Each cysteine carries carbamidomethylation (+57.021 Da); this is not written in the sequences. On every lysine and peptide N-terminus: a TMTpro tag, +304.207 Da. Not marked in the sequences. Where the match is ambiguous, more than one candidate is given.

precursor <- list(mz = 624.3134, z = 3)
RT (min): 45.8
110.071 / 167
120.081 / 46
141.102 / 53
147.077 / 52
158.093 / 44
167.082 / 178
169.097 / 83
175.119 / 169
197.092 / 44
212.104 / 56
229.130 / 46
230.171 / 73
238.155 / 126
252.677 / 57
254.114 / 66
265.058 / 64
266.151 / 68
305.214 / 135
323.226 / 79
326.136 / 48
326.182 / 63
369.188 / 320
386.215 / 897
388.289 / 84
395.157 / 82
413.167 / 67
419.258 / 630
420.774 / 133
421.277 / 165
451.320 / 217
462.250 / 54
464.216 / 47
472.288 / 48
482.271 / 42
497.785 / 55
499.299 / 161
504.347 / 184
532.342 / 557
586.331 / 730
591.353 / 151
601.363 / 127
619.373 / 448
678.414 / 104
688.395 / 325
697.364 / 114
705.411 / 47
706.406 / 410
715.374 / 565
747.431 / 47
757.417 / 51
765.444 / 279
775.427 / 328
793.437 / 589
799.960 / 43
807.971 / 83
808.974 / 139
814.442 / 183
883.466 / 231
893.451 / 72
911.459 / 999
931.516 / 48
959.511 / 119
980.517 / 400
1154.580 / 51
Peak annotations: 175.119 [y1+ +R] | 386.215 [y4+ +PGG] | 499.299 [y5+ +L] | 586.331 [y6+ +S] | 715.374 [y7+ +E] | 814.442 [y8+ +V] | 419.258 [b1+ +N] | 532.342 [b2+ +I] | 619.373 [b3+ +S] | 706.406 [b4+ +S] | 793.437 [b5+ +S] | 158.093 [y1-NH3+] | 369.188 [y4-NH3+] | 482.271 [y5-NH3+] | 697.364 [y7-H2O+] | 883.466 [y9-H3PO4+] | 980.517 [y10-H3PO4+] | 1154.580 [y12-H3PO4+] | 601.363 [b3-H2O+] | 688.395 [b4-H2O+] | 775.427 [b5-H2O+] | 959.511 [b7-H3PO4+] | 504.347 [a2+] | 678.414 [a4+] | 765.444 [a5+] | 212.104 [internal PGG] | 265.058 [internal PS[Phospho]] | 305.214 [whole tag]
Match: NISSSPS[Phospho]VESLPGGR - 99%
Error: +1.4 ppm; Explained intensity: 68%; Protein: TBC1 domain family member 5 (TBC1D5, Q92609); Location: 535-549; Species: Homo sapiens; Neutral mass: 1869.918 Da

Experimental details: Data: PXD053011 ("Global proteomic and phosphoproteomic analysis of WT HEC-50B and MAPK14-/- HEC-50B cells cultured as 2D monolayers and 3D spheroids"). The sample material stems from Homo sapiens. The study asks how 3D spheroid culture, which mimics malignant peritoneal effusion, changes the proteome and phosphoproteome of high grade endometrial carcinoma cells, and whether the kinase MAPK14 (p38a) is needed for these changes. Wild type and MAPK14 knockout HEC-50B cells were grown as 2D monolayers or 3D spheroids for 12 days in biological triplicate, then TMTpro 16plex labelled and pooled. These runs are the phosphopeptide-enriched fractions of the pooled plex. Conditions of this sample: strain: HEC-50B; material: cells; time: 12 days culture; extract: phosphopeptides (Fe-NTA enrichment); mixed conditions: wild type and MAPK14 knockout, 2D monolayer and 3D spheroid; fraction: 3. Enzymatic digestion was performed using trypsin. Mass spectrometer Orbitrap Exploris 480, fragmentation HCD.